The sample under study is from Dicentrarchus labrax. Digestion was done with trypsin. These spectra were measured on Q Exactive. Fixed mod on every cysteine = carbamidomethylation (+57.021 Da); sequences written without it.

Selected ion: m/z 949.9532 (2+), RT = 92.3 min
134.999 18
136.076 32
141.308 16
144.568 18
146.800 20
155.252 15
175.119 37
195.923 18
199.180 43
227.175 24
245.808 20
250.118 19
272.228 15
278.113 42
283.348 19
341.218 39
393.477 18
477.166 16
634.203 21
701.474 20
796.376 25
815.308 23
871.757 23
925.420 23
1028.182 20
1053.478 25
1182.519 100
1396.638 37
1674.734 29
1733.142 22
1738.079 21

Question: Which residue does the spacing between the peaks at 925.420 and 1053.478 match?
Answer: The interval measures 128.058 and matches glutamine (Q), residue mass 128.059.

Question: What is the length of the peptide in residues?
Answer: Residues: 15.

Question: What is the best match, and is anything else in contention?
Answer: IINYNVEQECNSFLR
Match confidence: 0.99

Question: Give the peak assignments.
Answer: 1182.52 (y9) | 199.18 (a2) | 278.11 (internal NY) | 341.22 (b3) | 175.12 (y1) | 136.08 (Imm-Y) | 1053.48 (y8) | 796.38 (y6) | 227.18 (b2) | 925.42 (y7) | 250.12 (internal NY-CO)

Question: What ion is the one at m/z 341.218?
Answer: m/z 341.218 = b3; the first 3 residues (IIN), charge 1+.

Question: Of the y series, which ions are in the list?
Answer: y1, y6, y7, y8 and y9.

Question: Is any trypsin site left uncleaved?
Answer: No, none.

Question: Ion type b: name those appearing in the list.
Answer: b2 and b3.